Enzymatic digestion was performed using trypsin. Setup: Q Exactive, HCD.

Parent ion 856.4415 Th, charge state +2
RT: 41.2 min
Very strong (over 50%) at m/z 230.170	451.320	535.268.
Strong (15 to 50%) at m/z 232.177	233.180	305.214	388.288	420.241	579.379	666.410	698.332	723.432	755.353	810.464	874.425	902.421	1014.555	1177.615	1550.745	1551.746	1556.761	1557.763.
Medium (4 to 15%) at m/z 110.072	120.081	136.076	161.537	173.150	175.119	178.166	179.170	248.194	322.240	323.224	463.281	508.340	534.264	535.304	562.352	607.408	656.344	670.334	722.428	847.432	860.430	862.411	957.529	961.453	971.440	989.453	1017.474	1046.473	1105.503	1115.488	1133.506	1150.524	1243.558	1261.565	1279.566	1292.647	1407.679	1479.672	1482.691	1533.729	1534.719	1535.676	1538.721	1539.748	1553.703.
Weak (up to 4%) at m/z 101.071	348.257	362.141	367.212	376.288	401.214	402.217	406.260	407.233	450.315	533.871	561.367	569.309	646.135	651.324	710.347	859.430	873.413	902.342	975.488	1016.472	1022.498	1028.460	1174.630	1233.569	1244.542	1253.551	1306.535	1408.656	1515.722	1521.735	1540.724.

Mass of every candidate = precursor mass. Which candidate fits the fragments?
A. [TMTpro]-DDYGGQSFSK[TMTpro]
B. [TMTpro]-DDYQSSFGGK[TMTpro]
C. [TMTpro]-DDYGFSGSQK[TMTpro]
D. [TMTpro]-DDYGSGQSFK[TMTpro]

C, which is [TMTpro]-DDYGFSGSQK[TMTpro]. Totals of matched b and y ions: 10 for A, 9 for B, 18 for C and 10 for D.

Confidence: confident, 99%
Explained peaks: {"b2": 535.27, "y1": 451.32, "b1": 420.24, "cleaved tag": 305.21, "b4": 755.35, "y4": 723.43, "y5": 810.46, "b5": 902.42, "b3": 698.33, "a5": 874.43, "y7": 1014.56, "y2": 579.38, "y3": 666.41, "y8": 1177.62, "b6": 989.45, "a3": 670.33, "b7": 1046.47, "y9": 1292.65, "y2-NH3": 562.35, "b8": 1133.51, "y6": 957.53, "b9-H2O": 1243.56, "Imm-F": 120.08, "b9": 1261.57, "b6-H2O": 971.44, "Imm-Y": 136.08, "b8-H2O": 1115.49, "a6": 961.45, "parent-H2O^2": 847.43, "y2-H2O": 561.37, "a9": 1233.57, "b9-NH3": 1244.54, "b7-H2O": 1028.46, "Imm-Q": 101.07}